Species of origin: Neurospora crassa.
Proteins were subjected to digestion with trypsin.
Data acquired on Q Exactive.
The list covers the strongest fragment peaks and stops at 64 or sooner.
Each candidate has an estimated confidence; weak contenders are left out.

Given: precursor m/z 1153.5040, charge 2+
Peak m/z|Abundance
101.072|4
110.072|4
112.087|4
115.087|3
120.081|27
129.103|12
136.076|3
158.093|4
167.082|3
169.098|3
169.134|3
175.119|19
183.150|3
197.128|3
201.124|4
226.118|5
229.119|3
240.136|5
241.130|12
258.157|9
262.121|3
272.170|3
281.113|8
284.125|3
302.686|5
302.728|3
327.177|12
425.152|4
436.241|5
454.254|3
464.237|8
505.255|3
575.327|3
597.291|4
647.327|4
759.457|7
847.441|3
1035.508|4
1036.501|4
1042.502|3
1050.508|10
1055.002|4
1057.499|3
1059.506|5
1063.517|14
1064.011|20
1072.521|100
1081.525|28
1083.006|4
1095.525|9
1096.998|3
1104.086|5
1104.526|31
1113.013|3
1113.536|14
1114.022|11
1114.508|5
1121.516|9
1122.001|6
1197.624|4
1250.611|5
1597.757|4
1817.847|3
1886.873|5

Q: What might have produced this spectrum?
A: TRS(ph)HM(ox)AFENTSTSIAAAQMR
Estimated confidence: 0.90
Other contenders: T(ph)RSHM(ox)AFENTSTSIAAAQMR 0.05

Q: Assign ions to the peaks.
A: 175.119 is y1, 505.255 is y4, 647.327 is y6, 847.441 is y8, 1250.611 is y12, 1597.757 is y15, 258.157 is b2, 425.152 is b3, 158.093 is y1-NH3, 1817.847 is y17-CH4SO, 241.130 is b2-NH3, 327.177 is b3-H3PO4, 464.237 is b4-H3PO4, 1104.526 is parent-H3PO4++, 101.072 is Imm-Q, 110.072 is Imm-H, 112.087 is Imm-R-NH3, 120.081 is Imm-F

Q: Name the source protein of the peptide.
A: UTP--glucose-1-phosphate uridylyltransferase (NCU02797, Q7SEL5), residues 30 to 49.

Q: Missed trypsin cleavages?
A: 1, namely after R2.

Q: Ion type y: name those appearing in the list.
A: y1, y4, y6, y8, y12 and y15.